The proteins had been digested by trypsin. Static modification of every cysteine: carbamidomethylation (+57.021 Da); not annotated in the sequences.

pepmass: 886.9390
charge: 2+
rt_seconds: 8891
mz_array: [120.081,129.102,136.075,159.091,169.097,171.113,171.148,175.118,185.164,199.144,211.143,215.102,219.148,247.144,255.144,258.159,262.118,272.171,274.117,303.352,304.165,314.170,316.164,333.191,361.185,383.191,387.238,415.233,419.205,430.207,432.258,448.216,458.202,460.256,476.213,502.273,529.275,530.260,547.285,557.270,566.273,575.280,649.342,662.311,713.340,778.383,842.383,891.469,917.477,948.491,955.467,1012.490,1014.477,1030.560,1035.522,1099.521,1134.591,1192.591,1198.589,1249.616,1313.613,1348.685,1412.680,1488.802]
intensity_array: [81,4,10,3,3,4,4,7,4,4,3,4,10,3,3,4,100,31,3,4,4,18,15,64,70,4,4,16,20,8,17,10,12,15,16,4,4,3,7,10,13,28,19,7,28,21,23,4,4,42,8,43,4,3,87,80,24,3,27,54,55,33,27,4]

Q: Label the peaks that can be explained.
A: 175.118: y1, 272.171: y2, 419.205: y3, 566.273: y4, 713.340: y5, 842.383: y6, 955.467: y7, 1012.490: y8, 1099.521: y9, 1198.589: y10, 1313.613: y11, 1412.680: y12, 262.118: b3, 361.185: b4, 460.256: b5, 575.280: b6, 255.144: y2-NH3, 502.273: y4-CH4SO, 649.342: y5-CH4SO, 778.383: y6-CH4SO, 891.469: y7-CH4SO, 948.491: y8-CH4SO, 1035.522: y9-CH4SO, 1134.591: y10-CH4SO, 1249.616: y11-CH4SO, 1348.685: y12-CH4SO, 557.270: b6-H2O, 333.191: a4, 432.258: a5, 547.285: a6, 171.113: internal-GL, 171.148: internal-VV-CO, 199.144: internal-VV, 215.102: internal-VD, 219.148: internal-FV-CO, 247.144: internal-FV, 304.165: internal-GFV, 314.170: internal-VVD, 120.081: F immonium

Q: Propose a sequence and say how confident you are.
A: GGFVVDVSGLEFFM(ox)PR (very strong)